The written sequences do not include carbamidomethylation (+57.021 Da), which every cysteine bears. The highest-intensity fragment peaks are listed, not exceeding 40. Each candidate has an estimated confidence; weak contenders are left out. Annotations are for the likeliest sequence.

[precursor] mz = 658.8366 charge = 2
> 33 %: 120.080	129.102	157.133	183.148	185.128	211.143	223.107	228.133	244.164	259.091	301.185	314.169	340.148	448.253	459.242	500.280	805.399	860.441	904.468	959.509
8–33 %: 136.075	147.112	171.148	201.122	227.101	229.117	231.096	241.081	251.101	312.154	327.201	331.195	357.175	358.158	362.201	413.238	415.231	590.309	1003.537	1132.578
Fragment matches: 129.102 y1-H2O | 147.112 y1 | 231.096 a2 | 241.081 b2-H2O | 259.091 b2 | 340.148 b3-H2O | 358.158 b3 | 362.201 y3 | 590.309 y5 | 860.441 y8 | 959.509 y9
Sequence: EEVVGNVDITNK [99%]
Modified residues: none
Formula: C55H93N15O22
Monoisotopic mass: 1315.6620 Da
Explained intensity: 26%
Protein match: Alpha-adducin-like (LOC116291292, A0A6P8HNR1)
Termini: one end was not made by the enzyme

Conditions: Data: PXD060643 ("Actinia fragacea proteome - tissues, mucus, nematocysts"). Sample from Actinia fragacea. The sample: extract: SDT buffer protein extract, trypsin digest. The protein sample was treated with trypsin for digestion. Instrument: Q Exactive HF; fragmentation: HCD.